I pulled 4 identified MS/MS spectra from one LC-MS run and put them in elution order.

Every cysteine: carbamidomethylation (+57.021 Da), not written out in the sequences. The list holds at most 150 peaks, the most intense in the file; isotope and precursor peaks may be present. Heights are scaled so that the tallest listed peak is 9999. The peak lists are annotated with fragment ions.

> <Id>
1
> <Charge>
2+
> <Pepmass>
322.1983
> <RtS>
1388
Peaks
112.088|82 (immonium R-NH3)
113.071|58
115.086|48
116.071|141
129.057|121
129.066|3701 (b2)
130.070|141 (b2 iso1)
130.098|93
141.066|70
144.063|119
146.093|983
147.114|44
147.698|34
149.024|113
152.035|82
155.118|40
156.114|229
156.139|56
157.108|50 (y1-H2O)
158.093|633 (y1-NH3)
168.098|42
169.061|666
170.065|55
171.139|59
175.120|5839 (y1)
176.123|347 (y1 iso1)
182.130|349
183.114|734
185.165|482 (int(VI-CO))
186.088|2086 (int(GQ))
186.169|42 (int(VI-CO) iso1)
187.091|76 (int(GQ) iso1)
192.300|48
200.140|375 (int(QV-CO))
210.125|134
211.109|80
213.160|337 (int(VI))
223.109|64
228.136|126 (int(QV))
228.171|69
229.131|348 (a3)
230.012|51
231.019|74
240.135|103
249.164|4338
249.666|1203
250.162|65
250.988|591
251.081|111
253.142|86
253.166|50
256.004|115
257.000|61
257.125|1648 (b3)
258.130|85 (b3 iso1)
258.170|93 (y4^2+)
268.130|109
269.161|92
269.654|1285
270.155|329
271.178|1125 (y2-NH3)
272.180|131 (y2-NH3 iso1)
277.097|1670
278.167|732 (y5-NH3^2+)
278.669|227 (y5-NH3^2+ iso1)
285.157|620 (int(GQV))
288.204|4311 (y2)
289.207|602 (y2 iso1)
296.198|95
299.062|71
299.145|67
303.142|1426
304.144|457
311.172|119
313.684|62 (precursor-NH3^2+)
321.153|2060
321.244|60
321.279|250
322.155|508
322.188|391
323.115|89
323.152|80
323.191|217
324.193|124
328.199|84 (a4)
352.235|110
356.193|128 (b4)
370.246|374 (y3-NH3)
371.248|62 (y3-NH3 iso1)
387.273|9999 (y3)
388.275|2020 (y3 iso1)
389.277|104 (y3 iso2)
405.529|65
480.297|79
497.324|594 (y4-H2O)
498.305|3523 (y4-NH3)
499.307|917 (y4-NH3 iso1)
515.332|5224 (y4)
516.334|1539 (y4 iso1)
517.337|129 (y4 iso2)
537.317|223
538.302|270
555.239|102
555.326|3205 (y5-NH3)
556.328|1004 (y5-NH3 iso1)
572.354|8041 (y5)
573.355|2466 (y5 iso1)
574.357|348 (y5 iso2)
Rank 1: AGQVIR, near certain
Precursor mass error: +1.1 ppm

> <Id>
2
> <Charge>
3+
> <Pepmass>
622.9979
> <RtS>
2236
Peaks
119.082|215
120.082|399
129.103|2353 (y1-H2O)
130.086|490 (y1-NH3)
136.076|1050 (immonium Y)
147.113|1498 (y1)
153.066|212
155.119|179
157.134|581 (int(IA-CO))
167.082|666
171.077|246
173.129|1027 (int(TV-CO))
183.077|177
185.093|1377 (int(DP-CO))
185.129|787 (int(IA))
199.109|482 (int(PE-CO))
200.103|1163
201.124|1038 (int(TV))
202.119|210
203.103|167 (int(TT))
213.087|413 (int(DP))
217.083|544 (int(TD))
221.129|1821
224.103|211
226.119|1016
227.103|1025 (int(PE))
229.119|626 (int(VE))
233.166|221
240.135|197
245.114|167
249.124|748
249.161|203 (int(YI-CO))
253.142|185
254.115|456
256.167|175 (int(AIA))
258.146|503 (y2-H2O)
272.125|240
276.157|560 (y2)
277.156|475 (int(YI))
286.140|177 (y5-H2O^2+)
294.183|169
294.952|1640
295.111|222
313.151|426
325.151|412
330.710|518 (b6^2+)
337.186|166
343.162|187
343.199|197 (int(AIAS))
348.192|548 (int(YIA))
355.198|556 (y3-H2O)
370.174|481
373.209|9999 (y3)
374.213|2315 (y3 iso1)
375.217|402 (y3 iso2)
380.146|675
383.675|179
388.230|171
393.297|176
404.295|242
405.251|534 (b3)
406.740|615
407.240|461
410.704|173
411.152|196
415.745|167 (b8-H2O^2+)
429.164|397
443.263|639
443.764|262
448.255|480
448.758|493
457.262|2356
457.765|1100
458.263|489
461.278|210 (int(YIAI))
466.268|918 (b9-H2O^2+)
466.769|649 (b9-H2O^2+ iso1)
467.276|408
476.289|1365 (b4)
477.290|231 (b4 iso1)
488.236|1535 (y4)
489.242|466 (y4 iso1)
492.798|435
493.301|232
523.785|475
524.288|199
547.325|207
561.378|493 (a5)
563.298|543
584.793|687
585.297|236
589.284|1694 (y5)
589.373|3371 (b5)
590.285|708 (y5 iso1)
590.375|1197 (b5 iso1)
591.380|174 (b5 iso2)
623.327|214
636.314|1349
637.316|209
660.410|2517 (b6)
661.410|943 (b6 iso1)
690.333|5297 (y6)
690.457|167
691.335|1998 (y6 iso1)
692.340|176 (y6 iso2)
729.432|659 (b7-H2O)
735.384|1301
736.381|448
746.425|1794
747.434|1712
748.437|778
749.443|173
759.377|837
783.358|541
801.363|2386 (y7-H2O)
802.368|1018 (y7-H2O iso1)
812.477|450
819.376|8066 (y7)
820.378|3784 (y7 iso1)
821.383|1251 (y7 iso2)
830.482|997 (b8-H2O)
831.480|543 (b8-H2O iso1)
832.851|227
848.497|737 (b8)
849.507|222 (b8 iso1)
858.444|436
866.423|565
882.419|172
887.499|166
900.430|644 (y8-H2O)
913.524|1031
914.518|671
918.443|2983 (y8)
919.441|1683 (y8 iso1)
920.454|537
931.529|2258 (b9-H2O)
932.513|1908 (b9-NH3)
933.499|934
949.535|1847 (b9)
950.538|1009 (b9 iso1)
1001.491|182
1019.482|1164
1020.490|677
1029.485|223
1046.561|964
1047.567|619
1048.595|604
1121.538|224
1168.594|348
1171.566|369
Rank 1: KYIAIASTTVETTDPEK, near certain
Precursor mass error: +5.2 ppm
Protein's organism: Homo sapiens

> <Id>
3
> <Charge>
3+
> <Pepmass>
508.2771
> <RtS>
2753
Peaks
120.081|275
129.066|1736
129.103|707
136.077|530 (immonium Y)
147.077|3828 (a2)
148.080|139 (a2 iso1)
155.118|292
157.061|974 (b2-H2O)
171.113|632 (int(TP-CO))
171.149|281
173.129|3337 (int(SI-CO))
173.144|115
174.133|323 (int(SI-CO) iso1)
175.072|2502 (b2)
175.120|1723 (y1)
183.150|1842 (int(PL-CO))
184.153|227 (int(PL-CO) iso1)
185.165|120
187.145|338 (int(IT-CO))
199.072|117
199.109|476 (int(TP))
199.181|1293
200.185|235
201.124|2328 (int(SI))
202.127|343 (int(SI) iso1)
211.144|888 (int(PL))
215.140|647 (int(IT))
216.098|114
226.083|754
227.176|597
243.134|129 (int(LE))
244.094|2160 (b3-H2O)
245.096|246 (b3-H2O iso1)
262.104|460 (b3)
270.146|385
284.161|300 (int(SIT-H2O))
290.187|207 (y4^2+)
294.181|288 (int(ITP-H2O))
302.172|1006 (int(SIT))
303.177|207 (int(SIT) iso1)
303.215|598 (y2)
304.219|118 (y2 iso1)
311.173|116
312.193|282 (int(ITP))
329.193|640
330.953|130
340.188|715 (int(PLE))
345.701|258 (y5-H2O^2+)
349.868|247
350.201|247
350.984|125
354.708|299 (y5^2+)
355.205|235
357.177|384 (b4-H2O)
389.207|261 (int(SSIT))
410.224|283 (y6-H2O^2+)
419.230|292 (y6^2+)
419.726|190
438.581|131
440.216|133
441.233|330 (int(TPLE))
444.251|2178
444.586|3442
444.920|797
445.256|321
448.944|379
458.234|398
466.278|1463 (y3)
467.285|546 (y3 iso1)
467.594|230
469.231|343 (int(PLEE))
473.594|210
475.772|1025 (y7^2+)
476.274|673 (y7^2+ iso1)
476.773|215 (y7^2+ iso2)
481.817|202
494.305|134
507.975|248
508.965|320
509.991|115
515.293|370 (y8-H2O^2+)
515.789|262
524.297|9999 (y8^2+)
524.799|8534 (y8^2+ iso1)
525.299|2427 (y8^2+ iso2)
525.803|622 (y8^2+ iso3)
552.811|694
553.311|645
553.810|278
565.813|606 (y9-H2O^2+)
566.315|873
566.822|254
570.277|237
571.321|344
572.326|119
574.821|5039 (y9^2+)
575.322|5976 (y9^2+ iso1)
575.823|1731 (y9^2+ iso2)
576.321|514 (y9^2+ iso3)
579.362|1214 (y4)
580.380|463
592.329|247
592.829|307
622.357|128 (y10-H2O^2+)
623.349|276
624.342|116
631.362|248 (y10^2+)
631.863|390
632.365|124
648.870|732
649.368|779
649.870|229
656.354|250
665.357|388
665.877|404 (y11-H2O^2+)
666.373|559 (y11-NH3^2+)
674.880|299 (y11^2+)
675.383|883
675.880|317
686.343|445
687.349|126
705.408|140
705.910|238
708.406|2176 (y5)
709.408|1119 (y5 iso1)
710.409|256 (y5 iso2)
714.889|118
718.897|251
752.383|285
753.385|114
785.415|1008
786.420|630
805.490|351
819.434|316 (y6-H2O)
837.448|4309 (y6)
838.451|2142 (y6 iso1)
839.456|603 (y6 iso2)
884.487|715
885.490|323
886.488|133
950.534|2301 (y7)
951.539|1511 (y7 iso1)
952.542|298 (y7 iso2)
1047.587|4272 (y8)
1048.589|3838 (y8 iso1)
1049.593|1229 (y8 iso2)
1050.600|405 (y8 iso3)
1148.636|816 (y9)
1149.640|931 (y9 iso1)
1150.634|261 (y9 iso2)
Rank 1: SSSITPLEELYKR, near certain
Precursor mass error: +3.7 ppm
Protein's organism: Homo sapiens

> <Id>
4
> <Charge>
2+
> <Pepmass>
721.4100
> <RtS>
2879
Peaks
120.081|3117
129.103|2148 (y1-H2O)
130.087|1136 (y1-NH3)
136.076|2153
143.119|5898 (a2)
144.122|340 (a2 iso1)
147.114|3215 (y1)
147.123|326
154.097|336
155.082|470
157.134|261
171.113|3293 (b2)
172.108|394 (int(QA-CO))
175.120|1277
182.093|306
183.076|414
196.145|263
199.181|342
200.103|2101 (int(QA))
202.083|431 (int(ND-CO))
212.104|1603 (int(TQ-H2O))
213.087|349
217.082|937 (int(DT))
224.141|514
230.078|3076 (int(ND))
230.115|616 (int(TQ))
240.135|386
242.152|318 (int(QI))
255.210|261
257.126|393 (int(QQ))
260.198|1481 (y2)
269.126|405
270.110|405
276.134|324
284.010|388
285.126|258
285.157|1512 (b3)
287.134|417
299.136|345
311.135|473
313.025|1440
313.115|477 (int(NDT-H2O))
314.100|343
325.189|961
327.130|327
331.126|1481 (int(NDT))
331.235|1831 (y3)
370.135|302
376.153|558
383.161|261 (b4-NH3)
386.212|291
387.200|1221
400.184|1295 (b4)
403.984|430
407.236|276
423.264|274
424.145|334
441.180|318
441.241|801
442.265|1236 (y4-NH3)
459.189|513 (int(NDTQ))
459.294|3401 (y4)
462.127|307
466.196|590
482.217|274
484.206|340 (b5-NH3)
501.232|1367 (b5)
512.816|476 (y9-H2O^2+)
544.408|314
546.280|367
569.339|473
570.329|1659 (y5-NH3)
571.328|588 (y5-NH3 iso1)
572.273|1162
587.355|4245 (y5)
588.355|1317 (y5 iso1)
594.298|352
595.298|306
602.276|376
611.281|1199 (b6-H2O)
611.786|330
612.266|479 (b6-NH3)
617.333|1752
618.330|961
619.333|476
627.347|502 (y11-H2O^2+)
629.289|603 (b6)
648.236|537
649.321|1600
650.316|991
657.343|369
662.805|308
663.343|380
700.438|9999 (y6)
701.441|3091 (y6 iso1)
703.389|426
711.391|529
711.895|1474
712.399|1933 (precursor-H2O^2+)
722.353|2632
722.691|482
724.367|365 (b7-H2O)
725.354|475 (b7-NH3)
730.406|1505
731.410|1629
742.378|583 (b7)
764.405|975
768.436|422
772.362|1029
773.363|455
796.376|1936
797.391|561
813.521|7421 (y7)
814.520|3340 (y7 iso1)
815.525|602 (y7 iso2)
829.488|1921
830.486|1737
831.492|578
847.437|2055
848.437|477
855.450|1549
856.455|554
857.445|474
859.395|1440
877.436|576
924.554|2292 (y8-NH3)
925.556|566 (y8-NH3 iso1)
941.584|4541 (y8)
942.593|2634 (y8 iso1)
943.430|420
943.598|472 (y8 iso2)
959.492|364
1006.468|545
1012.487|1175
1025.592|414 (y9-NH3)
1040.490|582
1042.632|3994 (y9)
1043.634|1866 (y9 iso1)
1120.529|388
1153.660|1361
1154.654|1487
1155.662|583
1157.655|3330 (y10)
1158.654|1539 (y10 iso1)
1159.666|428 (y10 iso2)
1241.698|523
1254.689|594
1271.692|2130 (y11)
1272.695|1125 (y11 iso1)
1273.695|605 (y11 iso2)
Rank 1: GINDTQILQQALK, very likely
Precursor mass error: +8.2 ppm
Protein's organism: Homo sapiens

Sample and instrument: The sample was sourced from Homo sapiens. Fragment ions were generated by HCD.